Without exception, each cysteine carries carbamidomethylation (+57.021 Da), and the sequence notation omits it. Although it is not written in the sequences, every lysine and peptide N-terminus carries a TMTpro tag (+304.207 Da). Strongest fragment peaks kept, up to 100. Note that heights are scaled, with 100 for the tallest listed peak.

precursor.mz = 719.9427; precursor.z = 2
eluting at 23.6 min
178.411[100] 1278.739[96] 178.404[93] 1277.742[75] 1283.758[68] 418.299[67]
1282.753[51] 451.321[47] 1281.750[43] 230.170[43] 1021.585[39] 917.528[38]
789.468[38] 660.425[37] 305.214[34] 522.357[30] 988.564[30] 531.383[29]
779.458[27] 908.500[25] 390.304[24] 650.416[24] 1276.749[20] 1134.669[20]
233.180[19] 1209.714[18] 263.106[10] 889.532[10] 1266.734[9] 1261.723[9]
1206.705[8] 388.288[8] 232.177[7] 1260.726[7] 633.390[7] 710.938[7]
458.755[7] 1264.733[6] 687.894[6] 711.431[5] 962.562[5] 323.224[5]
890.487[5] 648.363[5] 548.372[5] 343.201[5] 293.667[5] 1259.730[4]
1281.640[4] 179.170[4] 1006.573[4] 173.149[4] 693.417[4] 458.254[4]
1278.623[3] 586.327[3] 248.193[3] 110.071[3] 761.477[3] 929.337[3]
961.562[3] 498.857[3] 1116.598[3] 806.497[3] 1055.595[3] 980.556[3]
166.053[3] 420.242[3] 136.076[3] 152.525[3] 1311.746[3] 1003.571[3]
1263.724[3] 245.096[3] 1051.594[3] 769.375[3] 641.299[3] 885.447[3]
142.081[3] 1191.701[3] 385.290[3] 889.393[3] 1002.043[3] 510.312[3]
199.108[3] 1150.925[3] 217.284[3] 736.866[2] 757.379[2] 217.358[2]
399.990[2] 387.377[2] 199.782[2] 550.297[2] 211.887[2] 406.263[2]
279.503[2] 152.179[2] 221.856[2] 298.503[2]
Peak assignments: b1+ = 418.299, y1+ = 451.321, y6+ = 1021.585, b5+ = 917.528, b4+ = 789.468, b3+ = 660.425, whole tag = 305.214, y2+ = 522.357, b6+ = 988.564, b2+ = 531.383, y4+ = 779.458, y5+ = 908.500, a1+ = 390.304, y3+ = 650.416, a5+ = 889.532, y3-NH3+ = 633.390, prec-H2O++ = 710.938, prec-NH3++ = 711.431, y5-H2O+ = 890.487, a4+ = 761.477, y6-H2O+ = 1003.571
Candidates, best first:
1) LLEEQAK | 70%
2) LIEEQAK | 25%
The I/L forms fit the peaks equally well.
Measured neutral mass: 1437.871 Da

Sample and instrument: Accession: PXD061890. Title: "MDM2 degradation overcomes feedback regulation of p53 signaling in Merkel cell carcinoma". Origin (species): Homo sapiens. Peptides were produced with trypsin as the protease. Spectra from Orbitrap Fusion Lumos, fragmentation method HCD.